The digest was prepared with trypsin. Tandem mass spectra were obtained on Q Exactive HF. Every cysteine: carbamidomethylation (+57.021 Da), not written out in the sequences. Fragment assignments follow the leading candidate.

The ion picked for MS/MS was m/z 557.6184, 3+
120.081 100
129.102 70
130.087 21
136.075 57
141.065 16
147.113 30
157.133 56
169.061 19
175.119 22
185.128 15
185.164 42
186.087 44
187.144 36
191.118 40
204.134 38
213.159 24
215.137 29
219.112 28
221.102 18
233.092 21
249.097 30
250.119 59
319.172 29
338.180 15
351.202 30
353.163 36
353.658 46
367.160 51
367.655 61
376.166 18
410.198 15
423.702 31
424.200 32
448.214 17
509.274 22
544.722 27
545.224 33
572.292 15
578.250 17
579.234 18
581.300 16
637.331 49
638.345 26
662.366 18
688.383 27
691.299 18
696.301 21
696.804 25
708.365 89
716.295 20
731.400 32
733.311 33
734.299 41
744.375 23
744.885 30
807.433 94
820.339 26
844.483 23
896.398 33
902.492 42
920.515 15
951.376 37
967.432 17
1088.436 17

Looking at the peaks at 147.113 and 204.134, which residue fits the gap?
The gap comes to 57.021. The residue that fits is glycine (G), residue mass 57.021.

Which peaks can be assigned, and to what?
120.081 imm. F, 129.102 y1-H2O, 130.087 y1-NH3, 147.113 y1, 185.164 int IV-CO, 191.118 int AF-CO, 204.134 y2, 213.159 int IV, 219.112 int AF, 249.097 b2-NH3, 319.172 y7++, 338.180 int SHI, 351.202 y3, 367.160 b6-H2O++, 367.655 b6-NH3++, 376.166 b6++, 423.702 b7-H2O++, 424.200 b7-NH3++, 509.274 y5, 637.331 y7, 708.365 y8, 733.311 b6-H2O, 734.299 b6-NH3, 807.433 y9, 920.515 y10

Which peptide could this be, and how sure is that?
QHNFSHIVAGASAFGK
Assignment confidence: 99%
Probable co-eluting peptide: NYGFVHMENEESGR (3+), giving 175.119 y1, 448.214 y4, 691.299 y6, 820.339 y7, 951.376 y8, 1088.436 y9